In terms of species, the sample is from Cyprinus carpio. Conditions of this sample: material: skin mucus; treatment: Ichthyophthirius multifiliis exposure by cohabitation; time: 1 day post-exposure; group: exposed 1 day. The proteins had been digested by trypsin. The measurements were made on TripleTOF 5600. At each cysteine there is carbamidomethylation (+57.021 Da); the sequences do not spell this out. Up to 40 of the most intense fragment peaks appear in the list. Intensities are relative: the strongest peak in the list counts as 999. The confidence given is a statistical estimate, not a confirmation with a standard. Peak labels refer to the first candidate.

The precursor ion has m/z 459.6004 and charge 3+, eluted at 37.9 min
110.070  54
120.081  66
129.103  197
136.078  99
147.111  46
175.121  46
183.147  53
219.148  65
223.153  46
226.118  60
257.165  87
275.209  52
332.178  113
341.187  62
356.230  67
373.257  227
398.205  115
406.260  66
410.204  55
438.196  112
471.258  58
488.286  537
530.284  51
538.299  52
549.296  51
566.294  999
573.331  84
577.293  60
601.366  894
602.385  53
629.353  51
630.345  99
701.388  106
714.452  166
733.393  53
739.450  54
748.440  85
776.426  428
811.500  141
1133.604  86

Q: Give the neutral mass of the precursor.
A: 1375.779 Da, found by subtracting 1.00728 from the m/z and multiplying the difference by 3.

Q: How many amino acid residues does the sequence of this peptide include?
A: 13 residues long.

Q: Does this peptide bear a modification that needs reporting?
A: No.

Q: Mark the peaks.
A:
  175.121 y1
  226.118 internal-GPA
  257.165 y2-NH3
  332.178 b7++
  341.187 b3
  356.230 y3-NH3
  373.257 y3
  398.205 b4
  406.260 y7++
  438.196 internal-PDGPA
  471.258 y4-NH3
  488.286 y4
  538.299 a6
  566.294 b6
  601.366 y5
  714.452 y6
  748.440 a8
  776.426 b8
  811.500 y7

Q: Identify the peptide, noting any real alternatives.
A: KPDGPAPIIDVVR
Confidence: high, 99%

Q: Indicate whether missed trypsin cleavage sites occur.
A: Missed sites: 0.

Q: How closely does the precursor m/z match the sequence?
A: The theoretical value, m/z 459.6014, yields a relative error of -2.2 ppm.